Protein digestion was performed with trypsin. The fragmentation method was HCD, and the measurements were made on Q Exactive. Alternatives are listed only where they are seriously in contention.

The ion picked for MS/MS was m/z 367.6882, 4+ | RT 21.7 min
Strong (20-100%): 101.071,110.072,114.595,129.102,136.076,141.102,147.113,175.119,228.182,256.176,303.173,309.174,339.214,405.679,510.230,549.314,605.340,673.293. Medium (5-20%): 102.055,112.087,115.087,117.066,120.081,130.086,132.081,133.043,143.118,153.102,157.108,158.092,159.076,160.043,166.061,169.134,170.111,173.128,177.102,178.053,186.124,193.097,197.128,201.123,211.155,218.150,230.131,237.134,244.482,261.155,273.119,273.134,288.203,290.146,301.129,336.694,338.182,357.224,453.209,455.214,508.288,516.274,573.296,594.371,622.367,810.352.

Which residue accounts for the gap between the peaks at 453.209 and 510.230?
Observed 57.021, residue mass 57.021, matched to glycine (G).

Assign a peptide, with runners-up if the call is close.
RVTTTVHYGYDR, probability 99%

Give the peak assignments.
110.072,Imm-H
112.087,Imm-R-NH3
120.081,b2-NH3++
136.076,Imm-Y
157.108,y1-H2O
158.092,y1-NH3
170.111,b3-H2O++
173.128,internal VT-CO
175.119,y1
201.123,internal VT
228.182,a2
237.134,internal VH
256.176,b2
273.119,y2-NH3
273.134,internal HY-CO
290.146,y2
301.129,internal HY
338.182,internal TVH
339.214,b3-H2O
357.224,b3
405.679,y6++
453.209,y3
455.214,y7++
510.230,y4
673.293,y5
810.352,y6

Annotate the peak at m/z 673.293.
At m/z 673.293 the ion is y5, which denotes the last 5 residues (YGYDR), charge 1+.

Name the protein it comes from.
VWFD domain-containing protein (BOX15_Mlig026472g1, A0A267H9D8), residues 46 to 57 (other genes whose proteins hold it: 2).